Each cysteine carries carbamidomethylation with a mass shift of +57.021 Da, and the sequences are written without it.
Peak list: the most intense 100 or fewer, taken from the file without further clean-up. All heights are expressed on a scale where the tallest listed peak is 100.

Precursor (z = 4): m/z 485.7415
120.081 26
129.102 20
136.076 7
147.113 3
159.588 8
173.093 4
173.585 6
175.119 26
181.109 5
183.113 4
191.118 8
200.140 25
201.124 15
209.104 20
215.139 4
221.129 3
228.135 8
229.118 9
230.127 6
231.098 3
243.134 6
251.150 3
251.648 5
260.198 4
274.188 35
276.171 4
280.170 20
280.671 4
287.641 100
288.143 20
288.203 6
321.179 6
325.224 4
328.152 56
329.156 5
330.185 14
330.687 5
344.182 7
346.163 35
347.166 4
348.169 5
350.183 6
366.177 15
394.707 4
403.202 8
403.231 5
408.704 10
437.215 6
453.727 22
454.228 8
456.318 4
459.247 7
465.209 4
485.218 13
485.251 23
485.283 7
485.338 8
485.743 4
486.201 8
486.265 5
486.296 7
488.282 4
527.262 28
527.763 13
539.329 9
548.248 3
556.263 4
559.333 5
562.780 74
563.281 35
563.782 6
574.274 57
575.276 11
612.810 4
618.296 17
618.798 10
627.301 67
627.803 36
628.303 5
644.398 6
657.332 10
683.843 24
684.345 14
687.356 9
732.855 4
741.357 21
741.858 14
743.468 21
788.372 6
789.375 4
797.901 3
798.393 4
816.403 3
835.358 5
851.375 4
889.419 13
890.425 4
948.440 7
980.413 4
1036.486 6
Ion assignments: 120.081: imm. F, 173.585: b3^2, 175.119: y1, 181.109: a2, 201.124: internal LD-28, 209.104: b2, 215.139: internal IE-28, 229.118: internal LD, 230.127: b4^2, 243.134: internal IE, 251.150: internal HL, 274.188: y2, 280.170: y4^2, 280.671: y4^2 isotope, 287.641: b5^2, 288.143: b5^2 isotope, 328.152: b3-18, 329.156: b3-18 isotope, 344.182: b6^2, 346.163: b3, 347.166: b3 isotope, 366.177: internal HLD, 403.202: y6^2, 403.231: y3, 408.704: b7^2, 437.215: internal AHLD, 453.727: y7^2, 454.228: y7^2 isotope, 459.247: b4, 485.743: precursor^4, 527.262: y8^2, 527.763: y8^2 isotope, 556.263: b14^3, 559.333: y4, 562.780: y9^2, 563.281: y9^2 isotope, 563.782: y9^2 2nd isotope, 574.274: b5, 575.276: b5 isotope, 618.296: y10-18^2, 618.798: y10-18^2 isotope, 627.301: y10^2, 627.803: y10^2 isotope, 628.303: y10^2 2nd isotope, 657.332: y5-17, 683.843: y11^2, 684.345: y11^2 isotope, 687.356: b6, 741.357: y12^2, 741.858: y12^2 isotope, 788.372: y6-17, 789.375: y6-17 isotope, 797.901: y13^2, 798.393: b7-18, 816.403: b7, 889.419: y7-17, 890.425: y7-17 isotope, 1036.486: y8-17
Interpretation: HAHLDIEAFTMDREVR (almost certain, 99%)
PTMs: none
Chemical formula: C83H130N26O26S
Calculated mass: 1938.9370 Da
Intensity explained: 76%
Bond coverage: 13 of 15
Organism: Homo sapiens
Precursor neutral mass: 1938.937 Da

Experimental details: Organism: Homo sapiens. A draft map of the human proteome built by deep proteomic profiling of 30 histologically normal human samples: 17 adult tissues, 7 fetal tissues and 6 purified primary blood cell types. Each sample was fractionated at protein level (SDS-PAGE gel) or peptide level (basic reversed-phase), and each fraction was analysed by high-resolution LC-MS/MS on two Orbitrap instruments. Conditions of this sample: clinical group: histologically normal; time: fetal; material: liver; extract: basic reversed-phase peptide fractionation; method: basic reversed-phase fractionation, LTQ Orbitrap Elite; fraction: 11. Peptide fragmentation: HCD.